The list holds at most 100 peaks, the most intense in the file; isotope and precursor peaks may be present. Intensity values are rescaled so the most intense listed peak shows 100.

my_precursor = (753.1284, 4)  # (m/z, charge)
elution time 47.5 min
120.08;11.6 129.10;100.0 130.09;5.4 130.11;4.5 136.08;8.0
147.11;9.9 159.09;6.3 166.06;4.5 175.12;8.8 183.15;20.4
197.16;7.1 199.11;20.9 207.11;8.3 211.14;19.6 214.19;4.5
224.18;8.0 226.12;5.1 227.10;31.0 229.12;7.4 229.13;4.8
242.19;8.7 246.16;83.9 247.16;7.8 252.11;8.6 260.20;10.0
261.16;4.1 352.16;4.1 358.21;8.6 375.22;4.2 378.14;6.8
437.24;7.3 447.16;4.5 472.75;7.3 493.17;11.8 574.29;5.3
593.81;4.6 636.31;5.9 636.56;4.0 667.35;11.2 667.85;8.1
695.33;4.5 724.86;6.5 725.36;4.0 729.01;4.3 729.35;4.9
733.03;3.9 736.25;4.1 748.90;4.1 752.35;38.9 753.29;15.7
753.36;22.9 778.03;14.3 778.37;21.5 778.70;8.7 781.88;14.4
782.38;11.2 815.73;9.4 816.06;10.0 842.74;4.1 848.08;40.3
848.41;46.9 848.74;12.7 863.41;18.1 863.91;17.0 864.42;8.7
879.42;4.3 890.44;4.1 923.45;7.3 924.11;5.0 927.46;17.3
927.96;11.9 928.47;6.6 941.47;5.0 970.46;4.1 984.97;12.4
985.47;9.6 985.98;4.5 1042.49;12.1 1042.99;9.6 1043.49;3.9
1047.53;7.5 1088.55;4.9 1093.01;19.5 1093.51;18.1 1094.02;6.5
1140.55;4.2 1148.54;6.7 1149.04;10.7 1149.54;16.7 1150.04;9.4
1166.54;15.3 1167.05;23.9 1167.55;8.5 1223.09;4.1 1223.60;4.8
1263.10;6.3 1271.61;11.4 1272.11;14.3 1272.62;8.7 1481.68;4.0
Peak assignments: y1 at 175.12 | y2 at 246.16 | y8 2+ at 472.75 | y10 2+ at 593.81 | y11 2+ at 667.35 | y12 2+ at 724.86 | y13 2+ at 781.88 | y14 2+ at 863.41 | y15 2+ at 927.46 | y16 2+ at 984.97 | y17 2+ at 1042.49 | y17 3+ at 695.33 | y18 2+ at 1093.01 | y18 3+ at 729.01 | y19 2+ at 1166.54 | y19 3+ at 778.03 | y20 2+ at 1223.09 | y20 3+ at 815.73 | y21 2+ at 1271.61 | y21 3+ at 848.08 | y23 3+ at 923.45 | b2 at 242.19 | y2-NH3 at 229.13 | y21-NH3 2+ at 1263.10 | b2-H2O at 224.18 | a2 at 214.19 | int(LP-CO) at 183.15 | int(PE-CO) at 199.11 | int(LP) at 211.14 | int(PE) at 227.10 | int(PLF) at 358.21 | int(LPEP) at 437.24 | int(PLFTD) at 574.29 | F immonium at 120.08 | Y immonium at 136.08 | y2 M+1 at 247.16 | y11 2+ M+1 at 667.85 | y12 2+ M+1 at 725.36 | y18 3+ M+1 at 729.35 | y19 3+ M+1 at 778.37 | y19 3+ M+2 at 778.70 | y13 2+ M+1 at 782.38 | y20 3+ M+1 at 816.06 | y21 3+ M+1 at 848.41 | y21 3+ M+2 at 848.74 | y14 2+ M+1 at 863.91 | y14 2+ M+2 at 864.42 | y15 2+ M+1 at 927.96 | y16 2+ M+1 at 985.47 | y16 2+ M+2 at 985.98 | y17 2+ M+1 at 1042.99 | y17 2+ M+2 at 1043.49 | y18 2+ M+1 at 1093.51 | y18 2+ M+2 at 1094.02 | y19 2+ M+1 at 1167.05 | y19 2+ M+2 at 1167.55 | y20 2+ M+1 at 1223.60 | y21 2+ M+1 at 1272.11 | y21 2+ M+2 at 1272.62
Possible sequences: {"KLPEPLFTDDKYNDFIEANRIEDAR": "firm"}
Modified residues: none | Monoisotopic mass: 3008.4880 Da | Mass error: -1.2 ppm | Explained intensity: 66% | Backbone bonds with an ion: 16 of 24 | Source protein: Rho GTPase-activating protein 23 (ARHGAP23, Q9P227) | Species: Homo sapiens | Precursor neutral mass: 3008.484 Da

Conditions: Sample origin: Homo sapiens. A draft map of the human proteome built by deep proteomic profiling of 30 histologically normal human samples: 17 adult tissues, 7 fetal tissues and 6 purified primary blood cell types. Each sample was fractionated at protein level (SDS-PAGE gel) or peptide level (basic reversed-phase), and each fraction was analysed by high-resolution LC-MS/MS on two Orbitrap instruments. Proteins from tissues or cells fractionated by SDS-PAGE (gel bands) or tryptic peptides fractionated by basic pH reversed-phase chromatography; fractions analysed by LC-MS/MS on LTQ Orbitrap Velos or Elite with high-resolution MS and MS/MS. Cleaved with trypsin. MS/MS fragmentation: HCD.